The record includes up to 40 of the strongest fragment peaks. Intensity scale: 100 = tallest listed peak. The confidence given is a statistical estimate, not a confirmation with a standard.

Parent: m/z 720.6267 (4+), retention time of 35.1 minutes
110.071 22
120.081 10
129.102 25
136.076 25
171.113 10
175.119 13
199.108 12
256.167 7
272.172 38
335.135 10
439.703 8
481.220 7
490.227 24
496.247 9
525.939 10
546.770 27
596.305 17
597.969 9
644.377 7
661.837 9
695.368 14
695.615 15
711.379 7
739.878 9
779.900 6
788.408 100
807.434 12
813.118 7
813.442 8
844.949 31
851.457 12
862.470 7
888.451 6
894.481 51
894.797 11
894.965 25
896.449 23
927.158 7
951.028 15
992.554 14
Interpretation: TPEDAAGVTHLVLPGVGAFGDCAEKLRR
Reliability: high, 90%
Lower-ranked matches: n/a
Modified residues: none | Elemental formula: C125H203N37O39S | Calculated monoisotopic mass: 2878.4760 Da | Error: +0.6 ppm | Source protein: Imidazole glycerol phosphate synthase subunit HisH (hisH, B2UL24) | Organism: Akkermansia muciniphila | Precursor neutral mass: 2878.478 Da
Marked peaks:
| m/z | ion |
|---|---|
| 175.12 | y1 |
| 661.84 | y12++ |
| 711.38 | y13++ |
| 739.88 | y14++ |
| 788.41 | y15++ |
| 525.94 | y15+++ |
| 844.95 | y16++ |
| 894.48 | y17++ |
| 951.03 | y18++ |
| 813.12 | y24+++ |
| 851.46 | y25+++ |
| 695.37 | y27++++ |
| 199.11 | b2 |
| 490.23 | b10++ |
| 546.77 | b11++ |
| 596.31 | b12++ |
| 779.90 | y15-NH3++ |
| 481.22 | b10-H2O++ |
| 171.11 | a2 |
| 110.07 | immonium H |
| 120.08 | immonium F |
| 695.62 | y27++++ isotope |

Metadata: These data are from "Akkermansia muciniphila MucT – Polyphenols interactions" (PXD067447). The sample is from Akkermansia muciniphila ATCC BAA-835. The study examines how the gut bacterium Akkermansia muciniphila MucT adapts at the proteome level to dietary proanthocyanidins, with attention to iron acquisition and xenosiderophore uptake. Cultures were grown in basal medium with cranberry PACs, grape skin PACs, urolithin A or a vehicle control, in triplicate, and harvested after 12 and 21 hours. The sample: strain: MucT (ATCC BAA-835); material: cells; medium: basal medium; treatment: vehicle control; time: 21 h. Protein cleavage by trypsin. Run on Orbitrap Exploris 480, fragmented with HCD.